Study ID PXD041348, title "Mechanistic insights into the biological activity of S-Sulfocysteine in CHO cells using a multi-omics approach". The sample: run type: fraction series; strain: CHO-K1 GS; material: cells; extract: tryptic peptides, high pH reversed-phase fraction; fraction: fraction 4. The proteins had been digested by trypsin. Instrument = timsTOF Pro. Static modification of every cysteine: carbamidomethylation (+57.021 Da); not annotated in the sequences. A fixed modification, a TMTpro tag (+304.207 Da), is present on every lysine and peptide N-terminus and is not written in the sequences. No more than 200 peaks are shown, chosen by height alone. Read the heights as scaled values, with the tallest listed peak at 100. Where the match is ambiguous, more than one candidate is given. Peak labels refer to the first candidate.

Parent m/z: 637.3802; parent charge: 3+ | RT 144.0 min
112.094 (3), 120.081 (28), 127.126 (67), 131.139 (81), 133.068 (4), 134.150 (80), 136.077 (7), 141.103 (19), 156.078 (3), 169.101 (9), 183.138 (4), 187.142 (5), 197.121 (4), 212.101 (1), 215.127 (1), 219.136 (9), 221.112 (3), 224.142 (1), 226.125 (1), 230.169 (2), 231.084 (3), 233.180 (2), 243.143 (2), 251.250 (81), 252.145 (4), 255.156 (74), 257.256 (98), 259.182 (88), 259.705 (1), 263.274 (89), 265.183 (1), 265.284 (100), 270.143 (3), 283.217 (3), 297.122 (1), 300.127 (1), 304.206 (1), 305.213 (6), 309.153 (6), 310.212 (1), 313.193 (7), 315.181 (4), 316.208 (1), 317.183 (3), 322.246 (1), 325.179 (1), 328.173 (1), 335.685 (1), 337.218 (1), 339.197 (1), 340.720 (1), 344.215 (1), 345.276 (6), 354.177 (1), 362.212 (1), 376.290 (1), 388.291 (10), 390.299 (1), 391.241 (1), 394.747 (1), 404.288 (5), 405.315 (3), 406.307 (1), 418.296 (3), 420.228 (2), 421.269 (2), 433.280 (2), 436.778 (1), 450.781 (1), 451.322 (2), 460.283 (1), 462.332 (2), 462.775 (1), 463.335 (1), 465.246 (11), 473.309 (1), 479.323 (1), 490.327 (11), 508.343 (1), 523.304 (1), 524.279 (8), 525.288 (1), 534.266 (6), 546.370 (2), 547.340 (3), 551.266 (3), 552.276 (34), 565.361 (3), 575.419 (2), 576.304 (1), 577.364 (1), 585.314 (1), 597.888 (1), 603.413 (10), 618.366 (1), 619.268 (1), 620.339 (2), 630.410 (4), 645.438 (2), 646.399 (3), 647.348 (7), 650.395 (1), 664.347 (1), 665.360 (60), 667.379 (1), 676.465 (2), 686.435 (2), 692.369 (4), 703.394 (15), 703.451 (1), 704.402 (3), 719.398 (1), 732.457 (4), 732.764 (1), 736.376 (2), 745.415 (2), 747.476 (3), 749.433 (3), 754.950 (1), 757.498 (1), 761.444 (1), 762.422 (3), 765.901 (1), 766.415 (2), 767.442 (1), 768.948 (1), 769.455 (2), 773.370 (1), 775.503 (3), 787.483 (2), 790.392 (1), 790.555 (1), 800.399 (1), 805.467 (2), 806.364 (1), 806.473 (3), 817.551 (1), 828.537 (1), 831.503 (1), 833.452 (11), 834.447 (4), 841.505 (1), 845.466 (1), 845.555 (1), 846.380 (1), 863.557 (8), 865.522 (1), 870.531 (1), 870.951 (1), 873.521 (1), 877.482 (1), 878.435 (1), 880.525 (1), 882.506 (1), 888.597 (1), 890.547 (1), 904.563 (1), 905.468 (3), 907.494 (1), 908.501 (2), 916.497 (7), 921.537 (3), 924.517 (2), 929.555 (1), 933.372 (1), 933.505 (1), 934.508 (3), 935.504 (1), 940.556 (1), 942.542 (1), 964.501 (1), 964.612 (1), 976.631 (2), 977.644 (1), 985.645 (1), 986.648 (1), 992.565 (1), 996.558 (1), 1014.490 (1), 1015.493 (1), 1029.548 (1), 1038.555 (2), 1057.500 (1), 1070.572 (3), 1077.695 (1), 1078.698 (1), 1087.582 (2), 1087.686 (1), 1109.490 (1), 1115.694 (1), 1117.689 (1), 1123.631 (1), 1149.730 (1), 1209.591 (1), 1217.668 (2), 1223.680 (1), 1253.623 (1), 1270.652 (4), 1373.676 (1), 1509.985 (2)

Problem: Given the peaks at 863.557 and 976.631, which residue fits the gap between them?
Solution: The spacing of 113.074 matches leucine or isoleucine (L/I), whose residue mass is 113.084.

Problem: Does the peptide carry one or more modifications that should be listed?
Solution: No, there is none to report.

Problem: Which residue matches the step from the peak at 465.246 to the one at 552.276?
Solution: Measured gap 87.030 versus residue mass 87.032: a match to serine (S).

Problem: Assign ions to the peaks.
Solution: 863.557 y5 | 976.631 y6 +L | 1077.695 y7 +T | 465.246 b1 +C | 552.276 b2 +S | 665.360 b3 +L | 762.422 b4 +P | 833.452 b5 +A | 934.508 b6 +T | 768.948 b9(2+) +LGK | 845.555 y5-H2O | 534.266 b2-H2O | 647.348 b3-H2O | 916.497 b6-H2O | 524.279 a2 | 305.213 cleaved tag | 127.126 reporter ion | 131.139 reporter ion | 134.150 reporter ion | 769.455 b9(2+) isotope | 935.504 b6 isotope | 1078.698 y7 isotope

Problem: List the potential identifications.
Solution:
  CSLPATLGKLEL (high, 99%)

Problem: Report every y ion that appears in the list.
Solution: y5, y6 and y7.

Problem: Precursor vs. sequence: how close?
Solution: The calculated m/z is 637.3807, so the error is -0.8 ppm.

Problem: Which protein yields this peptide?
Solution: Fructose-2,6-bisphosphatase TIGAR (Tigar, G3GUK0), residues 213 to 224.

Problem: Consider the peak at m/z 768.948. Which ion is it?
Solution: m/z 768.948 represents b9(2+), namely the first 9 residues (CSLPATLGK), charge 2+.